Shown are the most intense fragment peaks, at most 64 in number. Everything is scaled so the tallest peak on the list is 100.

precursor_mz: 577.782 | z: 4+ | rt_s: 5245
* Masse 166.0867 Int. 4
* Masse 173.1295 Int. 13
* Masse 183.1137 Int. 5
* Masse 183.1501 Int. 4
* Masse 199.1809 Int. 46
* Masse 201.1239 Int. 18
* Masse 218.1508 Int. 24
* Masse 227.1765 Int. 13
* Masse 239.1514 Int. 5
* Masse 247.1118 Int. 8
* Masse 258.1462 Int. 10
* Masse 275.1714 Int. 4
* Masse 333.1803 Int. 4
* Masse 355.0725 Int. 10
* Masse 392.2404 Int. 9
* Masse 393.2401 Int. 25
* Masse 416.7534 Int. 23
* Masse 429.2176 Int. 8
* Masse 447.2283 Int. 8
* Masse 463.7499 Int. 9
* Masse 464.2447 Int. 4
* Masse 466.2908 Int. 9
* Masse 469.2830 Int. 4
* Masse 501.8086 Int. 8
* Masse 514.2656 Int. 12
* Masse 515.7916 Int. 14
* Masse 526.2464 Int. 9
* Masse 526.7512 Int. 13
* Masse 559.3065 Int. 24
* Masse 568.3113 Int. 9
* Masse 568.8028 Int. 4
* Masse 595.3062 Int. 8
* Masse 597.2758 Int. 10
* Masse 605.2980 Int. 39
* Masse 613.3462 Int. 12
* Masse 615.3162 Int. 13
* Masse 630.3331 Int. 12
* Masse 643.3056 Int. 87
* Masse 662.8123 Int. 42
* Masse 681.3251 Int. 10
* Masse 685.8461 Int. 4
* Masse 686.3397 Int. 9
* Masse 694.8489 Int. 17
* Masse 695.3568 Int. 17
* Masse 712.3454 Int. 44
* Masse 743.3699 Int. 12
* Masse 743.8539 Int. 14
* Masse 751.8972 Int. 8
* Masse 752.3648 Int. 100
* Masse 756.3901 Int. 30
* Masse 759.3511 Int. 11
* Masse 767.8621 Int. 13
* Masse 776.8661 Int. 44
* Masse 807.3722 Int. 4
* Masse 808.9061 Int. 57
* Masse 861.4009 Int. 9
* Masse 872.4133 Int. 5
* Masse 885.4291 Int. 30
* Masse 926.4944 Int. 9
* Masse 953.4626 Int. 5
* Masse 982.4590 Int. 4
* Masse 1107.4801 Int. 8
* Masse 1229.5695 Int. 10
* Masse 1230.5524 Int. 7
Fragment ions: y_2 +AK (218.1508); y_3 +D (333.1803); y_6 +NSF (681.3251); y_11²⁺ (605.2980); y_12²⁺ +D (662.8123); y_13²⁺ +V (712.3454); y_14²⁺ +E (776.8661); b_4 (514.2656); b_5 +E (643.3056); b_6 +I (756.3901); b_7 +E (885.4291); y_2-NH3 (201.1239); y_14-H2O²⁺ (767.8621); b_2-NH3 (239.1514)
Peptide matches:
1) VREEEIEVDSRVADNSFDAK: 0.90
Modifications: none; Theoretical neutral mass: 2307.0979 Da; Intensity explained: 38%; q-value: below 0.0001; Protein match: Nucleolar and coiled-body phosphoprotein 1 (Nolc1, E9Q5C9); Position in protein: 631-650; Taxon: Mus musculus; Precursor neutral mass: 2307.099 Da; Residues whose order the peaks leave open: V1-E4, S10-D14, N15-F17, A19-K20

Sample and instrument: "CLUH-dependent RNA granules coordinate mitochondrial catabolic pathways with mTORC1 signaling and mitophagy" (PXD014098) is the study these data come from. The sample was taken from Mus musculus. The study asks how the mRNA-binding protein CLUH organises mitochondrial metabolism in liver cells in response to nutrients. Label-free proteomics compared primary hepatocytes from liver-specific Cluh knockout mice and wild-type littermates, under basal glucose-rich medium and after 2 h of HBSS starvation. Experimental condition: material: primary hepatocytes; genotype: liver-specific Cluh knockout. The protease used was trypsin. The mass spectrometer used was Q Exactive, with HCD as the fragmentation method.